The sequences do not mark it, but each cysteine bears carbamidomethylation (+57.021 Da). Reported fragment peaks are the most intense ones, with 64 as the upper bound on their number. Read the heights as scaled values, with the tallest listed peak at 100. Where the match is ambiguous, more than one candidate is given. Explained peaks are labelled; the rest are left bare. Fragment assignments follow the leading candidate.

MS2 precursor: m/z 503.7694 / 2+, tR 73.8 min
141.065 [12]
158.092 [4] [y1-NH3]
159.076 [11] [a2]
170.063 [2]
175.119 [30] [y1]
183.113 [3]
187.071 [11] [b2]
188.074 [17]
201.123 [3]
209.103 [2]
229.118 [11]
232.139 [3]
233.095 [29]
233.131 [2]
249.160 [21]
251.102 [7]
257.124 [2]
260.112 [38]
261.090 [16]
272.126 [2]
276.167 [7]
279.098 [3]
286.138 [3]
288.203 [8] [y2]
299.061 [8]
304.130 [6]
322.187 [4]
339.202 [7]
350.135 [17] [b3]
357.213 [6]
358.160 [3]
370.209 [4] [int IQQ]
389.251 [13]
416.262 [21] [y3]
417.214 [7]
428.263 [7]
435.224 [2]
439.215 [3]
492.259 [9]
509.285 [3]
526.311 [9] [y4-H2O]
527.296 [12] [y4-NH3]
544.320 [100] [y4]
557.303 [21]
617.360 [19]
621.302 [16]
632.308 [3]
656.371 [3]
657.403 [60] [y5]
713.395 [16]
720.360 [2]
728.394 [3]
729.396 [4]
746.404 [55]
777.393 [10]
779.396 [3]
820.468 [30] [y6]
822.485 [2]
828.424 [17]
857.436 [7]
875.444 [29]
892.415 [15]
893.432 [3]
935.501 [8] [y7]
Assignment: ADYIQQLR (confident)
Modifications: none; Theoretical neutral mass: 1005.5243 Da; Error: -0.1 ppm; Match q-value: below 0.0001; Stretches of unproven order: none

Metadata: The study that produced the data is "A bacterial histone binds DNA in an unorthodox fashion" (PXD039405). The study tests whether the histone-fold protein Bd0055 is an abundant chromatin component in the predatory bacterium Bdellovibrio bacteriovorus. Label-free proteomics was done on whole cell extracts of attack-phase cells and on sucrose-gradient fractions (soluble top fraction versus nucleoid fraction) to measure protein abundance and nucleoid enrichment. This deposit holds whole cell extract runs and top-fraction runs, each in duplicate. Sample details: organism: Bdellovibrio bacteriovorus; material: cells; extract: whole cell extract; method: Q Exactive, HCD, 120 min gradient. Proteolysis was carried out with trypsin. The data were collected using HCD fragmentation.